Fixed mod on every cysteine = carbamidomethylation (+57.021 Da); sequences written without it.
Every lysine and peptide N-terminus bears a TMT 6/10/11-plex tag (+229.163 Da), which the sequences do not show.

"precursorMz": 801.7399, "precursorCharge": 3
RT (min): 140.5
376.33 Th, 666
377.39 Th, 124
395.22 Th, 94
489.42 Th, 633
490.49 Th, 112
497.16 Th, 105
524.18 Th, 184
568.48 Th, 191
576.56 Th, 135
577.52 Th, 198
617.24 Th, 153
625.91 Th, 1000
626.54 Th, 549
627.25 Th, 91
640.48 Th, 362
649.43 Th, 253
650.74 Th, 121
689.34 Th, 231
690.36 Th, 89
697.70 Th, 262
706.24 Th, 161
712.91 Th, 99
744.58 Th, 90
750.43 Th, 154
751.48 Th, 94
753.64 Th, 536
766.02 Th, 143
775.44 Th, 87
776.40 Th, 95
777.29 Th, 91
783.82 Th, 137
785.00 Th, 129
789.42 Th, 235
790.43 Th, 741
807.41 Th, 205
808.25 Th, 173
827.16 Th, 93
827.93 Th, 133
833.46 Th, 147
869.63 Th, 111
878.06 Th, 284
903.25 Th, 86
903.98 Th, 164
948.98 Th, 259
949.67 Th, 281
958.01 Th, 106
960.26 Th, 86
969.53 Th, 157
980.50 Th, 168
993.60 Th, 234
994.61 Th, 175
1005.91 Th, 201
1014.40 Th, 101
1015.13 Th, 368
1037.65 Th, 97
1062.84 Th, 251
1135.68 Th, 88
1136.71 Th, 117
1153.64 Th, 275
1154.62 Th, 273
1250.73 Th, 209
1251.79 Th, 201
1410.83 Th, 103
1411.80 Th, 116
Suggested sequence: TVCVSGFGNVCWGTCLK
Reliability: secure
Could also be: none found
Molecular formula: C99[13C]8H169N25[15N]2O29S3 | Theoretical neutral mass: 2402.1951 Da | Mass error: +1.2 ppm | Intensity explained: 46% | Backbone bonds with an ion: 12 of 16 | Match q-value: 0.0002 | Measured neutral mass: 2402.198 Da
Matched peaks: y1 376.33 | y2 489.42 | y3 649.43 | y4 750.43 | y5 807.41 | y6 993.60 | y7 1153.64 | y7++ 577.52 | b4 689.34 | b5 776.40 | b6 833.46 | b7 980.50 | b9++ 576.56 | b10 1250.73 | b10++ 625.91 | b11 1410.83 | b11++ 706.24 | b14++ 878.06 | b15++ 958.01 | b15-H2O++ 948.98 | y1 13C 377.39 | y2 13C 490.49 | b4 13C 690.36 | y4 13C 751.48 | y6 13C 994.61 | b10 13C 1251.79

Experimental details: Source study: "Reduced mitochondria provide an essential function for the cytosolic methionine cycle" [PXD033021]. The origin of the sample is Paratrimastix pyriformis. Recorded for this sample: material: cells; tmt channels: differential centrifugation subcellular fractions (LOPIT). Proteolysis was carried out with trypsin. Instrument = Orbitrap Fusion; fragmentation = CID. Expect fragment mass errors of up to 0.5 m/z.